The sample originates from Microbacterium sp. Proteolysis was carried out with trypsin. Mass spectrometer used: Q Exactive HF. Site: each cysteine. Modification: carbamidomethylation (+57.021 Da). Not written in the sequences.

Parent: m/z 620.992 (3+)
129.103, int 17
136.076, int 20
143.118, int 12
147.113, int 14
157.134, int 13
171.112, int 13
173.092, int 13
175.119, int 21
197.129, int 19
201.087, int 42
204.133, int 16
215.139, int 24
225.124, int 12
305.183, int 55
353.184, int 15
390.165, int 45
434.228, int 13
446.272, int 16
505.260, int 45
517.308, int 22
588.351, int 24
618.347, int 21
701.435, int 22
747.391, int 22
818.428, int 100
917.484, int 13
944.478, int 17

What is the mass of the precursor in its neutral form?
(m/z − 1.00728) × 3 = 1859.954 Da.

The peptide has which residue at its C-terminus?
Lysine, written K.

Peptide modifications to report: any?
The answer is no.

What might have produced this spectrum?
ELQAPYELVAEIAETGK (99%)

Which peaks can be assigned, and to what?
129.103: y1-H2O
136.076: Imm-Y
143.118: int VA-CO
147.113: y1
171.112: int VA
173.092: int AE-CO
201.087: int AE
204.133: y2
215.139: a2
225.124: b2-H2O
305.183: y3
353.184: b3-H2O
390.165: int PYE
434.228: y4
505.260: y5
618.347: y6
747.391: y7
818.428: y8
917.484: y9
944.478: b8

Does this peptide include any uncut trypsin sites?
None present.